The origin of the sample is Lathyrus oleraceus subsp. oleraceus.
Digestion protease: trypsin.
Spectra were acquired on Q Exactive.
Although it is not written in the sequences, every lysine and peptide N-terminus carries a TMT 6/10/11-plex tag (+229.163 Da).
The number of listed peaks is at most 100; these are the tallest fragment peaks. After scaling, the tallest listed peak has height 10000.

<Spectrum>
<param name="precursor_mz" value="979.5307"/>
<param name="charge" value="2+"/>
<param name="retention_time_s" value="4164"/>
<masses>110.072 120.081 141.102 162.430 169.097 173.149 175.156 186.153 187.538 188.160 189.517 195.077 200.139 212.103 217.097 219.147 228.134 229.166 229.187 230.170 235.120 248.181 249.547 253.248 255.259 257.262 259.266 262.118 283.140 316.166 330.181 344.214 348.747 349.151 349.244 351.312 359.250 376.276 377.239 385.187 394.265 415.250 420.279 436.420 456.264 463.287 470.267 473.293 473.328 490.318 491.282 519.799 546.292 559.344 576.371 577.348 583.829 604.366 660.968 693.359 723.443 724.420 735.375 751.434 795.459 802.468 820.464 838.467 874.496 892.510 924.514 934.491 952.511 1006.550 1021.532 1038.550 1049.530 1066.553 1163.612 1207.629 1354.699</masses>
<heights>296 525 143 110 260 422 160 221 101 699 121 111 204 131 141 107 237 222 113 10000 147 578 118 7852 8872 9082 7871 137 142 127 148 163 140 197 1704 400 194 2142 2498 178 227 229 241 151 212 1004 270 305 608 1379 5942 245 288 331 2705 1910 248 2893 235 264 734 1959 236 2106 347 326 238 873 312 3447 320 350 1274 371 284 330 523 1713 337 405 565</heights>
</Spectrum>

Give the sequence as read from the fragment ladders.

Precursor neutral mass is 1957.047 Da (m/z 979.5307, charge state 2+).

y series | from C-terminus | start H2O + H+ (19.018):
y1 376.276: +357.258 = K(+229.16)
y2 490.318: +114.042 = N
y3 577.348: +87.030 = S
y4 724.420: +147.072 = F
y5 795.459: +71.039 = A
y6 892.510: +97.051 = P
y7 1006.550: +114.040 = N
y9 1207.629: +201.079 = tentatively N + S, order unknown
y10 1354.699: +147.070 = F
Interval from the last y ion to the full peptide (MH+): 603.36 = residues left unassigned

Start at 1.007 (a proton) and follow the b series from the N-terminus:
b1 377.239: +376.232 = F with the terminal +229.16
b2 491.282: +114.043 = N
b3 604.366: +113.084 = L/I
b4 751.434: +147.068 = F
b5 838.467: +87.033 = S
b6 952.511: +114.044 = N
b7 1066.553: +114.042 = N
b8 1163.612: +97.059 = P

The matched peptide reads FNIFSNNPAFSNK and has a calculated mass of 1957.046 Da. Telling L from I takes more than these masses.

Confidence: 0.99
Annotated peaks: 120.081: F immonium; 141.102: internal PA-CO; 169.097: internal PA; 200.139: internal NI-CO; 212.103: internal NP; 228.134: internal NI; 230.170: tag ion; 283.140: internal NPA; 316.166: internal PAF; 349.151: internal FSN; 349.244: a(1); 359.250: y(1)-NH3; 376.276: y(1); 377.239: b(1); 463.287: a(2); 473.293: y(2)-NH3; 490.318: y(2); 491.282: b(2); 559.344: y(3)-H2O; 576.371: a(3); 577.348: y(3); 604.366: b(3); 723.443: a(4); 724.420: y(4); 751.434: b(4); 795.459: y(5); 820.464: b(5)-H2O; 838.467: b(5); 874.496: y(6)-H2O; 892.510: y(6); 924.514: a(6); 934.491: b(6)-H2O; 952.511: b(6); 1006.550: y(7); 1049.530: b(7)-NH3; 1066.553: b(7); 1163.612: b(8); 1207.629: y(9); 1354.699: y(10)